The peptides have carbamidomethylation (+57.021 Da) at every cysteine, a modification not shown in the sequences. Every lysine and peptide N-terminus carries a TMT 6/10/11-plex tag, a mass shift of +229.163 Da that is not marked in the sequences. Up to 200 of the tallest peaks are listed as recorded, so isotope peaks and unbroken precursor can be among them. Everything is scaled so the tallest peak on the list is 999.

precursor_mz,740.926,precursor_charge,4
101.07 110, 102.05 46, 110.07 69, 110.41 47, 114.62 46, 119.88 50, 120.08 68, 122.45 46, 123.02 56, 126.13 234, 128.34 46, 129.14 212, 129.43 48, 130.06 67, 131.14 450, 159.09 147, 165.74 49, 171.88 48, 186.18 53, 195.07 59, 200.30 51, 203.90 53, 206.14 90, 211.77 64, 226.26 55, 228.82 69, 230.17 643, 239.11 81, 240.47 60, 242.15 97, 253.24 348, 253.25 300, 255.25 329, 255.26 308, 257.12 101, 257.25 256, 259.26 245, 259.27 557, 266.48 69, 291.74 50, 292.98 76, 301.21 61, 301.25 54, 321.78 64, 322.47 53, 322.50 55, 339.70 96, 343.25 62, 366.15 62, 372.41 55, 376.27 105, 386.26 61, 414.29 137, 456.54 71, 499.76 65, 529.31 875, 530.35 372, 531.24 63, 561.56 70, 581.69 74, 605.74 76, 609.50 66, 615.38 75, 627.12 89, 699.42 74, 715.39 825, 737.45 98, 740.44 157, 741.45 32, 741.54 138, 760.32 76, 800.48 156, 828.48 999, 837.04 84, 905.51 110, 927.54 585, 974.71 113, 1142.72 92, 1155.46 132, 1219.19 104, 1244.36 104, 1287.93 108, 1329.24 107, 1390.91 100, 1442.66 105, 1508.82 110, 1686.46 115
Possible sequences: {"ALDWLVLQQTEIGTFKEPGK": 0.90}
Modified residues: only the fixed ones
Elemental formula: C129[13C]12H225N28[15N]3O37
Calculated mass: 2959.6991 Da
Share of listed intensity explained: 47%
Cleavages seen: 8 of 19
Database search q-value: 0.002
Protein match: CD109 antigen (MGAL_10B025419, A0A8B6DG16)
Protein positions: 1073-1092
Measured neutral mass: 2959.675 Da
What each peak is: 828.48 -> b5 | 529.31 -> b3 | 715.39 -> b4 | 230.17 -> tag ion | 927.54 -> b6 | 131.14 -> reporter ion | 530.35 -> y3 | 126.13 -> reporter ion | 129.14 -> reporter ion | 800.48 -> a5 | 159.09 -> imm W | 414.29 -> b2 | 101.07 -> imm Q | 1508.82 -> b11-H2O | 376.27 -> y1 | 120.08 -> imm F | 301.21 -> b1 | 102.05 -> imm E

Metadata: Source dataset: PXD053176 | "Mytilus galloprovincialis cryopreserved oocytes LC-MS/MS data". Sample origin: Mytilus galloprovincialis. Recorded for this sample: material: oocytes; multiplexed conditions: seawater control, DMSO 1.5 M, ethylene glycol 1.5 M, each cryoprotectant with flash freezing or monitored slow freezing; fraction: 7. The peptides come from proteins digested with trypsin. Spectra were acquired on LTQ Orbitrap Elite.